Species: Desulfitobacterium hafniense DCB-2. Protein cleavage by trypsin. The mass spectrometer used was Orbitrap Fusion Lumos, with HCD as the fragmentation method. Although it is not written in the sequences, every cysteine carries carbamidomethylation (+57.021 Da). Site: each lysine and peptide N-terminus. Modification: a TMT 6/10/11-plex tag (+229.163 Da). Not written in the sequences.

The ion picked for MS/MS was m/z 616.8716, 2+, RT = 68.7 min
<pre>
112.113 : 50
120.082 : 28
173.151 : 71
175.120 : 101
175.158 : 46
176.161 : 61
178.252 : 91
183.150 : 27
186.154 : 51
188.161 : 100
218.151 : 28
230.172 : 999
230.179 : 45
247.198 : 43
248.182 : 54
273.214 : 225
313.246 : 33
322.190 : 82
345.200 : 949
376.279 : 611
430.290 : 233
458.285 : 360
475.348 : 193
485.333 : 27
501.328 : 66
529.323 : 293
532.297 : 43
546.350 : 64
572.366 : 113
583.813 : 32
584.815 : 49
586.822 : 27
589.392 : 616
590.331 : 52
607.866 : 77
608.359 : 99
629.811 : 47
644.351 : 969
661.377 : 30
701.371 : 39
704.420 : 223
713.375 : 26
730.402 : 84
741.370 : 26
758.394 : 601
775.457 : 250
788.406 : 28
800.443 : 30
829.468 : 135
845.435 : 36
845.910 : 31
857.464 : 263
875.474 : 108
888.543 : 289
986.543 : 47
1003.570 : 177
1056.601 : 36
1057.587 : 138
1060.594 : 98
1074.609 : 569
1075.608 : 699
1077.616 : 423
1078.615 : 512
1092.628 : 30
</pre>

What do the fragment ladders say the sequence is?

The precursor is at m/z 616.8716, its charge is 2+, and its neutral mass is 1231.729 Da.

y ions in order from the C-terminus, measured from water plus a proton (19.018):
y1 376.279: +357.261 = K(+229.16)
y2 475.348: +99.069 = V
y3 589.392: +114.044 = N
y4 704.420: +115.028 = D
y5 775.457: +71.037 = A
y6 888.543: +113.086 = L/I
From the last y ion up to MH+: 344.19 = D with the terminal +229.16

Start at 1.007 (a proton) and follow the b series from the N-terminus:
b1 345.200: +344.193 = D with the terminal +229.16
b2 458.285: +113.085 = L/I
b3 529.323: +71.038 = A
b4 644.351: +115.028 = D
b5 758.394: +114.043 = N
b6 857.464: +99.070 = V
Last b ion to MH+ minus water: 357.26 = K(+229.16)

DLADNVK is the matched peptide, and its calculated mass is 1231.718 Da. These steps cannot tell L from I.

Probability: 99%
Ion assignments: 376.279: y1, 475.348: y2, 589.392: y3, 704.420: y4, 775.457: y5, 888.543: y6, 345.200: b1, 458.285: b2, 529.323: b3, 644.351: b4, 758.394: b5, 857.464: b6, 572.366: y3-NH3, 741.370: b5-NH3, 430.290: a2, 501.328: a3, 730.402: a5, 829.468: a6, 607.866: precursor-H2O++, 608.359: precursor-NH3++, 230.172: intact tag